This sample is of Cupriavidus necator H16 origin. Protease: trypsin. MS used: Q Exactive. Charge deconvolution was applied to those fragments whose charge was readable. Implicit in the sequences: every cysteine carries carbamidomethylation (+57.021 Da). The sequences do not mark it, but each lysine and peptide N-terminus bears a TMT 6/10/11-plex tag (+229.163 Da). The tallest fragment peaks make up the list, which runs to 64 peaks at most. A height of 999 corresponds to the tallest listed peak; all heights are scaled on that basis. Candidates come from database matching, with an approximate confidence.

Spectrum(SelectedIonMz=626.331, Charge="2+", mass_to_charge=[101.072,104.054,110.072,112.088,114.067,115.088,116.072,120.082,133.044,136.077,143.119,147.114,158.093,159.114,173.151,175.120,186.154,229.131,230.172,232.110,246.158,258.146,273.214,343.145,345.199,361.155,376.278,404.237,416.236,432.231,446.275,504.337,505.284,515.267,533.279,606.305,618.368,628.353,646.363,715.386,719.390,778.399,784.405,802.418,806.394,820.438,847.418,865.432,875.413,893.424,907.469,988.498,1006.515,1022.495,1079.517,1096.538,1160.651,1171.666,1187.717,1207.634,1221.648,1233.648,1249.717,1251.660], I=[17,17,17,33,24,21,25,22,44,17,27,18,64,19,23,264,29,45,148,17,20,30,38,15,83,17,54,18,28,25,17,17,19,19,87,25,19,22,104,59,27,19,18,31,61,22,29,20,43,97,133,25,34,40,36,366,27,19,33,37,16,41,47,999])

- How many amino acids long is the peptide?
  Peptide length = 9 residues.

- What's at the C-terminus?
  R, arginine.

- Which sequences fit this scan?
  DSTICSLAR
Confidence: 99%

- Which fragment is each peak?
  y1+ +R	175.120
y2+ +A	246.158
y4+ +SL	446.275
y5+ +C	606.305
y6+ +I	719.390
y7+ +T	820.438
y8+ +S	907.469
b1+ +D	345.199
b2+ +S	432.231
b3+ +T	533.279
b4+ +I	646.363
b5+ +C	806.394
b6+ +S	893.424
b7+ +L	1006.515
y1-NH3+	158.093
y2-NH3+	229.131
b3-H2O+	515.267
b4-H2O+	628.353
b6-H2O+	875.413
b7-H2O+	988.498
a2+	404.237
a3+	505.284
a4+	618.368
a5+	778.399
a6+	865.432
precursor+	1251.660
ICS-H2O internal	343.145
ICS internal	361.155
Imm-R-NH3	112.088
Imm-C(cam)	133.044
whole tag	230.172

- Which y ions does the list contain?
  y1, y2, y4, y5, y6, y7 and y8.

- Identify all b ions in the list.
  b1, b2, b3, b4, b5, b6 and b7.

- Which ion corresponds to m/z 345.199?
  The signal at m/z 345.199 is annotated b1+: the first residue (D), charge 1+.

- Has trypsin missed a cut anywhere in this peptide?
  No missed cleavages.